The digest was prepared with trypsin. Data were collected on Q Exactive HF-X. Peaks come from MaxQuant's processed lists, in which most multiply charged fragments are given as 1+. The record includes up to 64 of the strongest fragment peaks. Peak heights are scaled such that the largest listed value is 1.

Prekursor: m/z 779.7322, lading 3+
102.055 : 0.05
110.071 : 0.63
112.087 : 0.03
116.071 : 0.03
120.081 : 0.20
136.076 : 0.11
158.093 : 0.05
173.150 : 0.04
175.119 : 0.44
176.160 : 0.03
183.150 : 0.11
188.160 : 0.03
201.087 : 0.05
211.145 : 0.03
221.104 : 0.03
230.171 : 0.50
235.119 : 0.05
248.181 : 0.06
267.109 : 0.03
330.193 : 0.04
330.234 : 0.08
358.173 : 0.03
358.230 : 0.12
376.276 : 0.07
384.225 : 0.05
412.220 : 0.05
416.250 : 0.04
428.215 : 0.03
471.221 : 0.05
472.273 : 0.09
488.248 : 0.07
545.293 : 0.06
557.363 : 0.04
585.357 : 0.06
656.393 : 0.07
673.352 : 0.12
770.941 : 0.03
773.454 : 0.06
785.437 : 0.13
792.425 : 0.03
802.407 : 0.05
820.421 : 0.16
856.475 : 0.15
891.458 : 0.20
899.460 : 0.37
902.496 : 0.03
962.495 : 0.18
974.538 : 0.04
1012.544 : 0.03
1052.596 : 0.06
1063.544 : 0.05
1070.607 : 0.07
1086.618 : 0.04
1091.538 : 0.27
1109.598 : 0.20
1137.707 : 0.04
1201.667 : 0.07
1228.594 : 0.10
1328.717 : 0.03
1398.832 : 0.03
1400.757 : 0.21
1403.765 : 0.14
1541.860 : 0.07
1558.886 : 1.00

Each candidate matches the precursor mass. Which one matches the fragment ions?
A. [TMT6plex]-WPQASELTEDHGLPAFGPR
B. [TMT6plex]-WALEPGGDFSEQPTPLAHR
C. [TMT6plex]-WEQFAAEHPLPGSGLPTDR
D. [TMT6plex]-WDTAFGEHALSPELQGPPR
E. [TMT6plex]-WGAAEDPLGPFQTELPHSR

The answer is C. Number of matched b and y ions: 2 for A, 2 for B, 14 for C, 2 for D and 2 for E.

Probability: 0.99
Ions assigned:
  110.071 H immonium
  230.171 intact tag
  175.119 y(1)
  899.460 y(9)
  1091.538 b(7)
  1109.598 y(11)
  891.458 b(5)
  120.081 F immonium
  962.495 b(6)
  820.421 b(4)
  673.352 b(3)
  183.150 internal PL-CO
  1228.594 b(8)
  488.248 y(4)
  545.293 b(2)
  471.221 y(4)-NH3
  802.407 y(8)
  1063.544 a(7)
  102.055 E immonium
  158.093 y(1)-NH3
  412.220 internal PGSGL
  201.087 internal AE
  235.119 internal HP
  416.250 b(1)
  1012.544 y(10)
  211.145 internal PL
  792.425 a(4)
  112.087 R-NH3 immonium
  267.109 internal EH